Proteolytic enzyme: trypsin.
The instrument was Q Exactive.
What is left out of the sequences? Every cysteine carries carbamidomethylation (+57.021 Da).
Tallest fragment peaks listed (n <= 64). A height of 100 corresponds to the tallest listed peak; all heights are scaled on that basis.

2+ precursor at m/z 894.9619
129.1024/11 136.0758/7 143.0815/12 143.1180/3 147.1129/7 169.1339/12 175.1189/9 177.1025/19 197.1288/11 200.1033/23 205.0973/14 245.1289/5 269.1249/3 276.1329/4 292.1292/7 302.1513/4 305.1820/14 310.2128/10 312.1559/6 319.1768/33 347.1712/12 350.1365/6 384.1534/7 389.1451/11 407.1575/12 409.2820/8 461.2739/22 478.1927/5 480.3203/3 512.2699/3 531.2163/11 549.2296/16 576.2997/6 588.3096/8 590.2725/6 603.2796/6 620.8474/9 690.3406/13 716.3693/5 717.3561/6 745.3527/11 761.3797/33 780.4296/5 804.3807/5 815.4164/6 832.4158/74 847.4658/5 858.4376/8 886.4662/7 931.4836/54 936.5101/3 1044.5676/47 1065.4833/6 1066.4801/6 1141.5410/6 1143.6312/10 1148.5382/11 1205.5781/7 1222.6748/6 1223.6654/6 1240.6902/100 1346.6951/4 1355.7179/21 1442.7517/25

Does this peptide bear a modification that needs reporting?
No, none to report.

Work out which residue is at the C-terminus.
Lysine, i.e. K.

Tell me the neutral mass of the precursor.
Take the m/z, subtract 1.00728, multiply what remains by 2, and you get 1787.909 Da.

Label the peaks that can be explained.
y1 +K 147.1129 | y3 +GT 305.1820 | y5 +GV 461.2739 | y6 +D 576.2997 | y7 +N 690.3406 | y8 +A 761.3797 | y9 +A 832.4158 | y10 +V 931.4836 | y11 +L 1044.5676 | y12 +V 1143.6312 | y13 +P 1240.6902 | y13^2 620.8474 | y14 +D 1355.7179 | y15 +S 1442.7517 | b2 +AA 143.0815 | b3 +G 200.1033 | b4 +F 347.1712 | b6 +SD 549.2296 | b8 +PV 745.3527 | b9 +L 858.4376 | y1-H2O 129.1024 | y13-H2O 1222.6748 | y13-NH3 1223.6654 | y17-NH3^2 815.4164 | b6-H2O 531.2163 | a4 319.1768 | a8 717.3561 | int. PV-CO 169.1339 | int. GF-CO 177.1025 | int. PV 197.1288 | int. GF 205.0973 | int. AGF 276.1329 | int. GFS 292.1292 | int. PVL 310.2128 | int. DPV 312.1559 | int. FSD 350.1365 | int. GFSD 407.1575 | int. PVLV 409.2820 | int. PVLVA 480.3203

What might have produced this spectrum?
AAGFSDPVLVAANDGVGTK
Confidence: high

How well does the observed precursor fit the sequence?
The theoretical value, m/z 894.9600, yields a relative error of +2.2 ppm.

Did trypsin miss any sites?
Missed sites: 0.

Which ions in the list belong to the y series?
y1, y3, y5, y6, y7, y8, y9, y10, y11, y12, y13, y14 and y15.

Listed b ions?
b2, b3, b4, b6, b8 and b9.